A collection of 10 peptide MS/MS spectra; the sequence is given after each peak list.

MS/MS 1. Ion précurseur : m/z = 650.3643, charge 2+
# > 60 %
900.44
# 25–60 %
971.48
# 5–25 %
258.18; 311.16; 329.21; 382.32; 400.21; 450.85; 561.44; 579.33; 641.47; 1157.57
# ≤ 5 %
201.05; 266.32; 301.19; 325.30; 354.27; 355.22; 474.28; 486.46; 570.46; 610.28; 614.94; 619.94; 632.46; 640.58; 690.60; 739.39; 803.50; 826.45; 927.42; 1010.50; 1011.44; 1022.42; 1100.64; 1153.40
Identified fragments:
y4+ 474.28
y5+ +S 561.44
y6+ +E 690.60
y8+ +PI 900.44
y8++ 450.85
y9+ +A 971.48
y9++ 486.46
y11+ +GE 1157.57
y11++ 579.33
y12++ +A 614.94
b4+ 329.21
b5+ +A 400.21
b8+ +PIE 739.39
b9+ +S 826.45
b10+ +T 927.42
b12+ +IL 1153.40
y11-H2O++ 570.46
b4-H2O+ 311.16
b5-H2O+ 382.32
precursor-H2O++ 641.47
Call: AAGEAPIESTILK
How sure: 0.99
Molecular formula: C57H98N14O20
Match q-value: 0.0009
Protein match: Glyoxal oxidase (M408DRAFT_73415, A0A0C2WIC0)
Measured neutral mass: 1298.714 Da

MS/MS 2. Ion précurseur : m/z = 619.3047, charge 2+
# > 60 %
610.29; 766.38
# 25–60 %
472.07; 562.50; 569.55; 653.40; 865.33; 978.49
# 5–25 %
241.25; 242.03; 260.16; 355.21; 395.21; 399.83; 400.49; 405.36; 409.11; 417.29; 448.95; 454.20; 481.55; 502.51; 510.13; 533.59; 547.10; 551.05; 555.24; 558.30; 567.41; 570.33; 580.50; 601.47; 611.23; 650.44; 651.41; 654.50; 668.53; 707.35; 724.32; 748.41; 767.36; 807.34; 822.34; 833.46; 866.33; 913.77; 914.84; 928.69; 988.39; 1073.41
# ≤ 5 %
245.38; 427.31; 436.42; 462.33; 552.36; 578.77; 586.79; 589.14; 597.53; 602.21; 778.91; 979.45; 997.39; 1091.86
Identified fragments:
y3+ +EEK 405.36
y4+ +M(ox) 552.36
y5+ +T 653.40
y6+ +I 766.38
y7+ +V 865.33
y8+ +L 978.49
y9++ +S 533.59
b3+ +DGS 260.16
b5+ +LV 472.07
b8+ +ITM(ox) 833.46
y6-H2O+ 748.41
b3-H2O+ 242.03
b4-H2O+ 355.21
b5-H2O+ 454.20
b6-H2O+ 567.41
b10-H2O+ 1073.41
precursor-H2O++ 610.29
y5+ 13C 654.50
y6+ 13C 767.36
y7+ 13C 866.33
y8+ 13C 979.45
Call: DGSLVITM(ox)EEK
How sure: 0.99
Molecular formula: C51H88N12O21S
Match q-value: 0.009
Protein match: Glycoside hydrolase family 16 protein (M408DRAFT_75317, A0A0C2WEJ9)
Measured neutral mass: 1236.595 Da

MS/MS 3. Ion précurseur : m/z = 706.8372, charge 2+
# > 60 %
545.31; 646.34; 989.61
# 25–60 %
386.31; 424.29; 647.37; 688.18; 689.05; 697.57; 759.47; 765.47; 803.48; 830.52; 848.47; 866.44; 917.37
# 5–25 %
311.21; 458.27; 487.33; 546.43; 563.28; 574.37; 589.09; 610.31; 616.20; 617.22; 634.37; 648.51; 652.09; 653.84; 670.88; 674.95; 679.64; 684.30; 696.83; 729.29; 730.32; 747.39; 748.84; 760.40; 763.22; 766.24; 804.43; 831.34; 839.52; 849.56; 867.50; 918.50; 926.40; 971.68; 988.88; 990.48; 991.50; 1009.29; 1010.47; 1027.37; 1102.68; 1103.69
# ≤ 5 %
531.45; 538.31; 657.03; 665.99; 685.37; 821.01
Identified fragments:
y3+ +PNR 386.31
y4+ +T 487.33
y5+ +S 574.37
y7+ +TQ 803.48
y8+ +W 989.61
y9+ +I 1102.68
b2+ +M(ox)Y 311.21
b3+ +I 424.29
b4+ +W 610.31
b6+ +TQ 839.52
b7+ +S 926.40
y8-H2O+ 971.68
precursor-H2O++ 697.57
y7+ 13C 804.43
y8+ 13C 990.48
y9+ 13C 1103.69
Call: M(ox)YIWTQSTPNR
How sure: 0.99
Molecular formula: C62H93N17O19S
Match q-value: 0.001
Protein match: Extracellular metalloproteinase (M408DRAFT_93800, A0A0C3BBV4)
Measured neutral mass: 1411.660 Da

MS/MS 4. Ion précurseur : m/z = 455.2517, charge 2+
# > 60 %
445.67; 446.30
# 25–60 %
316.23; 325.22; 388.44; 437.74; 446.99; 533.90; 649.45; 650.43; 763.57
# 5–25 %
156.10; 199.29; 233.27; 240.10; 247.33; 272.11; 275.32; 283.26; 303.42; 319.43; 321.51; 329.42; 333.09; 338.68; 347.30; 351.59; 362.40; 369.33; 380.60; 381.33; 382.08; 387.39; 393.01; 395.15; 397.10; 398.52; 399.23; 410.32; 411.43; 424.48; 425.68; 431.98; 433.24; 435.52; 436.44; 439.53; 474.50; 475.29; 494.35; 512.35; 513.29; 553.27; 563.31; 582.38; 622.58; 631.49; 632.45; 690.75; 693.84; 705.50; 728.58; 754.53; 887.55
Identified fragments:
y4+ 512.35
y5+ +H 649.45
y5++ 325.22
b3+ +FLH 398.52
b4+ +D 513.29
b5+ +H 650.43
b6+ +I 763.57
y4-H2O+ 494.35
y5-H2O+ 631.49
a2+ 233.27
precursor-H2O++ 446.30
Call: FLHDHIK
How sure: 0.95
Molecular formula: C43H64N12O10
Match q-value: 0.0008
Protein match: Ribosomal protein L22e (M408DRAFT_330294, A0A0C3B3Z6)
Measured neutral mass: 908.489 Da

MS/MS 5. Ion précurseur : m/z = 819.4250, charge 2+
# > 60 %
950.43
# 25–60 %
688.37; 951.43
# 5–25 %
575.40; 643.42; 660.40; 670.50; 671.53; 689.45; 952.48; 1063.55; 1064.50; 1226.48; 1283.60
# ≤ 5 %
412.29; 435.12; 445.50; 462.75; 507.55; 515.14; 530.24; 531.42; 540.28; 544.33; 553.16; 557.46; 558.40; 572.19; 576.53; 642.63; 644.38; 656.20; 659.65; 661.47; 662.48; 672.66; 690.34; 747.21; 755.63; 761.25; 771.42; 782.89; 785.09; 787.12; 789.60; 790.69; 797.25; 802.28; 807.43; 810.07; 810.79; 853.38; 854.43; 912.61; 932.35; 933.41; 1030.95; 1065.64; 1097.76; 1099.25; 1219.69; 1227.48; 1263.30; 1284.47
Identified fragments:
y9+ 950.43
y10+ +L 1063.55
y11+ +Y 1226.48
y12+ +G 1283.60
b6+ 575.40
b7+ +L 688.37
b12+ 1219.69
y9-NH3+ 933.41
b7-H2O+ 670.50
a7+ 660.40
a9+ 854.43
b6+ 13C 576.53
b7-H2O+ 13C 671.53
b7+ 13C 689.45
y9+ 13C 951.43
y10+ 13C 1064.50
y11+ 13C 1227.48
y12+ 13C 1284.47
Call: LGALGYLPPSSYSANK
How sure: 0.90
Molecular formula: C75H116N18O23
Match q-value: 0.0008
Protein match: Carboxylesterase type B domain-containing protein (M408DRAFT_14228, A0A0C3BPZ3)
Measured neutral mass: 1636.835 Da

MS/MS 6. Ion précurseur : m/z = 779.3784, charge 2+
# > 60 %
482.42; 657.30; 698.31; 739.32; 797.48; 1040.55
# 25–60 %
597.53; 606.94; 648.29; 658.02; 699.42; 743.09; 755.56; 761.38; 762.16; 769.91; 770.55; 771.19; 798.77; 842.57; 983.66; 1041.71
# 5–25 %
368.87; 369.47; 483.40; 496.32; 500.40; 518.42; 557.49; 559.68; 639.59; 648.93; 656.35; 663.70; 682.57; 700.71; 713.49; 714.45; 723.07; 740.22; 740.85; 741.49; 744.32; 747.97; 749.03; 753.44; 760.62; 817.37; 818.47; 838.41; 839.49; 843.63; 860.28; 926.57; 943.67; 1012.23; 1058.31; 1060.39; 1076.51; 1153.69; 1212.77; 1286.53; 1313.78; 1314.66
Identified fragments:
y3+ +GHR 369.47
y4+ +L 482.42
y5+ +D 597.53
y6+ +T 698.31
y7+ +V 797.48
y8+ +W 983.66
y9+ +G 1040.55
y11+ +GD 1212.77
y11++ 606.94
y12+ +T 1313.78
y12++ 657.30
y13++ +M 723.07
b5+ 518.42
b7+ +GW 761.38
b8+ +V 860.28
b10+ +TD 1076.51
b5-H2O+ 500.40
precursor-H2O++ 770.55
y4+ 13C 483.40
y6+ 13C 699.42
y9+ 13C 1041.71
y12+ 13C 1314.66
Call: LMTGDGWVTDLGHR
How sure: 0.99
Molecular formula: C67H104N20O21S
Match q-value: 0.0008
Protein match: Glycoside hydrolase family 128 protein (M408DRAFT_326147, A0A0C3BPP9)
Measured neutral mass: 1556.742 Da

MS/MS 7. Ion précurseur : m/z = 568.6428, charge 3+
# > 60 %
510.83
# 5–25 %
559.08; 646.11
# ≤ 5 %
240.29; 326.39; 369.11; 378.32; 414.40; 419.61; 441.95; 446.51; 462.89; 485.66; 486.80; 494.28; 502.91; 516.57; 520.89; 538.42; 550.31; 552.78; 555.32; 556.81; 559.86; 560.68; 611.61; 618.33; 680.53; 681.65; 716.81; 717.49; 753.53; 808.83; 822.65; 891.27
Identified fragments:
y12++ 646.11
y14++ +AA 716.81
y15+++ +P 510.83
b12-H2O++ 538.42
Call: SSPAAPSPVVEAPKPNR
How sure: 0.90
Molecular formula: C74H122N22O24
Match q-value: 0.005
Protein match: Hyaluronan/mRNA-binding protein domain-containing protein (M408DRAFT_297738, A0A0C3APM0)
Measured neutral mass: 1702.907 Da

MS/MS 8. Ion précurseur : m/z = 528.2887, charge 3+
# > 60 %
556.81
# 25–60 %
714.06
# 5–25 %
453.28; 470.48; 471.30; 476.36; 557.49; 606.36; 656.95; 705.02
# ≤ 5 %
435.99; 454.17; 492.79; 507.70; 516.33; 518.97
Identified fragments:
y9++ 556.81
y10++ +V 606.36
y11++ +T 656.95
y12++ +N 714.06
y12+++ 476.36
b5-H2O+ 453.28
b13++ or y12-H2O++ 705.02
Call: GVNTVPNYVNPPRR
How sure: 0.90
Molecular formula: C69H111N23O20
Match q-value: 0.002
Protein match: Laccase (M408DRAFT_327727, A0A0C3ASH0)
Measured neutral mass: 1581.844 Da

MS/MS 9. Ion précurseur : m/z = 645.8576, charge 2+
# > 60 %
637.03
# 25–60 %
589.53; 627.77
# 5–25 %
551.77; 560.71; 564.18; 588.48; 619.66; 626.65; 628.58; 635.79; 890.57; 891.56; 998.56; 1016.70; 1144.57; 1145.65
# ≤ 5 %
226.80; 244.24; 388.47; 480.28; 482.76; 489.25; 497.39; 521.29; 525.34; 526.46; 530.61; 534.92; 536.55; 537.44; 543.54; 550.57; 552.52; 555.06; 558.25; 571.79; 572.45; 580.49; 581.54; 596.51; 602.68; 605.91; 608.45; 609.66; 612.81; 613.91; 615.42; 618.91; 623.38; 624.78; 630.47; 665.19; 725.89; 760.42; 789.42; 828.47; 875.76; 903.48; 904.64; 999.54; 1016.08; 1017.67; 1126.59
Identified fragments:
y3+ +LKK 388.47
y4+ +T 489.25
y6+ +YH 789.42
y7+ +T 890.57
y9++ +TE 560.71
y10++ +G 589.53
b8+ 903.48
b9+ +L 1016.70
b10+ +K 1144.57
y5-H2O+ 608.45
y9-H2O++ 551.77
b9-H2O+ 998.56
b10-H2O+ 1126.59
a3+ 244.24
precursor-H2O++ 637.03
b8+ 13C 904.64
b9-H2O+ 13C 999.54
b9+ 13C 1017.67
b10+ 13C 1145.65
Call: IGTETYHTLKK
How sure: 0.99
Molecular formula: C58H95N15O18
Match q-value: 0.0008
Protein match: phosphopyruvate hydratase (M408DRAFT_9009, A0A0C3B9L0)
Measured neutral mass: 1289.701 Da

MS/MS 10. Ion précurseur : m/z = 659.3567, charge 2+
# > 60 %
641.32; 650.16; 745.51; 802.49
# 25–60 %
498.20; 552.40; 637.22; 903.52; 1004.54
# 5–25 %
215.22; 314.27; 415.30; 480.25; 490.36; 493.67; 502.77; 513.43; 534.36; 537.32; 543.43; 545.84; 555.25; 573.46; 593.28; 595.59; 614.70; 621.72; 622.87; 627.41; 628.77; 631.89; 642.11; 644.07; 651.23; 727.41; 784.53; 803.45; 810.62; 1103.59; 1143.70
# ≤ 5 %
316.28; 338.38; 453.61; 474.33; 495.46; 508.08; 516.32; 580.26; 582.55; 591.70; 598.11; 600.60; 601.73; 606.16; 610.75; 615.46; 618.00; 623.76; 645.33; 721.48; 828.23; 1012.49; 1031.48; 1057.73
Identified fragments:
y4+ 490.36
y7+ +PGT 745.51
y8+ +G 802.49
y9+ +T 903.52
y10+ +T 1004.54
y11+ +V 1103.59
y11++ 552.40
b2+ +DV 215.22
b3+ +V 314.27
b4+ +T 415.30
b5+ +T 516.32
b8+ +GPG 727.41
b12+ 1143.70
y8-H2O+ 784.53
y11-H2O++ 543.43
b5-H2O+ 498.20
b6-H2O+ 555.25
b11-H2O+ 1012.49
b6+ or y5-H2O+ 573.46
precursor-H2O++ 650.16
y8+ 13C 803.45
Call: DVVTTGPGTTTIR
How sure: 0.99
Molecular formula: C55H96N16O21
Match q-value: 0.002
Protein match: Laccase (M408DRAFT_330970, A0A0C2WHA0)
Measured neutral mass: 1316.699 Da

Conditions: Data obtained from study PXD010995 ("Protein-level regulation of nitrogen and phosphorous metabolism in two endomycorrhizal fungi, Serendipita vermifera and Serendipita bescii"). Source organism: Serendipita vermifera MAFF 305830. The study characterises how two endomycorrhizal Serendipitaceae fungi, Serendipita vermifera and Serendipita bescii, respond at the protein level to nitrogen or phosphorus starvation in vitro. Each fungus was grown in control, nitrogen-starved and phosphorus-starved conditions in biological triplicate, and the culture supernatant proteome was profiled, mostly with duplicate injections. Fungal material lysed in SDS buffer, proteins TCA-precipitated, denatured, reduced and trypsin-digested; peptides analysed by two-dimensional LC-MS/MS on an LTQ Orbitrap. The protein sample was treated with trypsin for digestion. MS2 resolution: low (0.5 m/z tolerance).